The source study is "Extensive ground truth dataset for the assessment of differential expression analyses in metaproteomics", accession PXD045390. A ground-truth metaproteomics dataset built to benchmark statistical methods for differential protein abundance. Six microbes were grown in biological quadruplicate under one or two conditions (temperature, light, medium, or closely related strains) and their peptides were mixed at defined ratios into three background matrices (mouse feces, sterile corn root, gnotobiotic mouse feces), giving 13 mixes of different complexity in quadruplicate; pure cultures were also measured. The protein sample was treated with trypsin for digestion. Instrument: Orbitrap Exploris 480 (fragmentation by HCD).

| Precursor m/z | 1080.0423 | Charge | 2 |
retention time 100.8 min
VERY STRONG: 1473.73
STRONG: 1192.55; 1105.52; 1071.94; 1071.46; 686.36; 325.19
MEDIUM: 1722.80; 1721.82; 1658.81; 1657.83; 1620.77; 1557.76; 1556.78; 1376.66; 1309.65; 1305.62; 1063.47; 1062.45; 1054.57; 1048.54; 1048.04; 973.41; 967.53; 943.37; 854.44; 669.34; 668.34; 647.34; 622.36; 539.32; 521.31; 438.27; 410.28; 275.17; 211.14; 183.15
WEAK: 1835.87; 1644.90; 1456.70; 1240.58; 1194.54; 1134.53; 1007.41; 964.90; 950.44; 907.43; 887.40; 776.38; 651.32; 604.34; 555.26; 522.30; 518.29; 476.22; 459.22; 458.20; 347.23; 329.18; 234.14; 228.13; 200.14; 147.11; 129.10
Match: PINITM[Oxidation]PALSPTMEEGNLSK
Est. probability: 99%
Calculated mass: 2158.0650 Da | Error: +2.3 ppm | Matched intensity: 72% | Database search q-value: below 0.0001 | Observed mass: 2158.070 Da
Labelled peaks: 147.11: y_1 | 234.14: y_2 | 347.23: y_3 | 518.29: y_5 | 647.34: y_6 | 776.38: y_7 | 907.43: y_8 | 1105.52: y_10 | 1192.55: y_11 | 1305.62: y_12 | 1376.66: y_13 | 1473.73: y_14 | 1620.77: y_15 | 1721.82: y_16 | 211.14: b_2 | 325.19: b_3 | 438.27: b_4 | 539.32: b_5 | 686.36: b_6 | 854.44: b_8 | 967.53: b_9 | 1054.57: b_10 | 129.10: y_1-H2O | 1456.70: y_14-NH3 | 521.31: b_5-H2O | 522.30: b_5-NH3 | 622.36: b_6-CH4SO | 668.34: b_6-H2O | 183.15: a_2 | 410.28: a_4 | 1048.04: parent-CH4SO²⁺ | 200.14: internal-IN-CO | 228.13: internal-IN | 329.18: internal-NIT | 476.22: internal-NITM[Oxidation] | 1048.54: parent-CH4SO²⁺+i